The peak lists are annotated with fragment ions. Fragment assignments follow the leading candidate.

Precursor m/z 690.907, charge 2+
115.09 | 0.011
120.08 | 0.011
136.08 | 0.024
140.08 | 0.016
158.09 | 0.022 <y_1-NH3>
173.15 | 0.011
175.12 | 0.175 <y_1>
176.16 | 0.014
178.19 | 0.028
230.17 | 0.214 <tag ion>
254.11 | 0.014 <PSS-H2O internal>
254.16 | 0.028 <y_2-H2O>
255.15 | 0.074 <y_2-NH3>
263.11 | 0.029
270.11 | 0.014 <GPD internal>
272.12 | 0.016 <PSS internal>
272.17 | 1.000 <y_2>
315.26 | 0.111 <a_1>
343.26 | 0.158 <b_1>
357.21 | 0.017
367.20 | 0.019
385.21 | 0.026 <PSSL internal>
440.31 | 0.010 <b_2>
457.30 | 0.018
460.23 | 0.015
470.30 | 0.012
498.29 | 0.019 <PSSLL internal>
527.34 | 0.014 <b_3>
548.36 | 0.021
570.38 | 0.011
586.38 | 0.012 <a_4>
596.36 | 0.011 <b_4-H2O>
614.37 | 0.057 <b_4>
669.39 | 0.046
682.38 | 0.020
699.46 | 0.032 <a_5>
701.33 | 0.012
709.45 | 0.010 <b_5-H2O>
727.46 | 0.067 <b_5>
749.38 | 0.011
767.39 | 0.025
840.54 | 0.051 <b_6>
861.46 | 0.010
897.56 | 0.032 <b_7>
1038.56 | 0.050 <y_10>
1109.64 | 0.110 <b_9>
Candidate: [+229.1629]-LPSSLLGPDPR
Estimated probability: 99%
PTMs: a TMT 6/10/11-plex tag on the N-terminus; Matched intensity: 86%; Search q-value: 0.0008; From protein: LEM domain-containing protein 2 (LEMD2, Q8NC56); Protein's organism: Homo sapiens; Neutral mass: 1379.799 Da

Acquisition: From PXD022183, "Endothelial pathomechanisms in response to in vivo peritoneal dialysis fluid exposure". Source organism: Homo sapiens. Protease: trypsin. The instrument in this experiment was Q Exactive; ions were fragmented by HCD.